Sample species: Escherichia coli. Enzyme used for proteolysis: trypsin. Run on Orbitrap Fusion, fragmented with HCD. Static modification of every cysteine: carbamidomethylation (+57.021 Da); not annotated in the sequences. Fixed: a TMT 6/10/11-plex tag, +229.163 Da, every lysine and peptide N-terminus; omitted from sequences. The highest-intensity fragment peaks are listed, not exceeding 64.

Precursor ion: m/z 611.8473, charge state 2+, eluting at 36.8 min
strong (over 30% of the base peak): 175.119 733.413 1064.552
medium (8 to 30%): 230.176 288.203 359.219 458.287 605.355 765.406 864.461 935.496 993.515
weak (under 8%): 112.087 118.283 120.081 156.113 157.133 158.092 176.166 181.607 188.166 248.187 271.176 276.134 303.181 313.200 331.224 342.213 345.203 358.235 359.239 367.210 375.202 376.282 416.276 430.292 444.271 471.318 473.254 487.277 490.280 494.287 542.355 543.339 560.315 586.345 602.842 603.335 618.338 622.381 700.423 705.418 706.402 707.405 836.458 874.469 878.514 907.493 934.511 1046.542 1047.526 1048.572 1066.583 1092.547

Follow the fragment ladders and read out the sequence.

Given a precursor m/z of 611.8473 and a charge of 2+, the neutral mass equals 1221.680 Da.

y series from the C-terminal end, starting value H2O + H+ (19.018):
y1 175.119: +156.101 = R
y2 288.203: +113.084 = L/I
y3 359.239: +71.036 = A
y4 490.280: +131.041 = M
y5 618.338: +128.058 = Q
y6 765.406: +147.068 = F
End of the y ladder to MH+: 457.28 = a gap that could be D + L/I, or E + V, after taking off the terminal +229.16

b ladder as read from the N-terminus, with a proton (1.007) as the base:
b1 359.219: +358.212 = E with the terminal +229.16
b2 458.287: +99.068 = V
b3 605.355: +147.068 = F
b4 733.413: +128.058 = Q
b5 864.461: +131.048 = M
b6 935.496: +71.035 = A
b7 1048.572: +113.076 = L/I
Gap from the last b ion to MH+ - H2O: 156.10 = R

Matched to EVFQMALR, 1221.674 Da calc. The mass differences alone cannot distinguish L from I.

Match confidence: 0.99
Fragment matches: 112.087 (imm. R-17) | 120.081 (imm. F) | 158.092 (y1-17) | 175.119 (y1) | 271.176 (y2-17) | 276.134 (int(FQ)) | 288.203 (y2) | 331.224 (a1) | 342.213 (y3-17) | 359.219 (b1) | 359.239 (y3) | 375.202 (int(VFQ)) | 430.292 (a2) | 458.287 (b2) | 473.254 (y4-17) | 490.280 (y4) | 602.842 (prec-18^2) | 603.335 (prec-17^2) | 605.355 (b3) | 618.338 (y5) | 705.418 (a4) | 733.413 (b4) | 765.406 (y6) | 836.458 (a5) | 864.461 (b5) | 907.493 (a6) | 935.496 (b6) | 1048.572 (b7)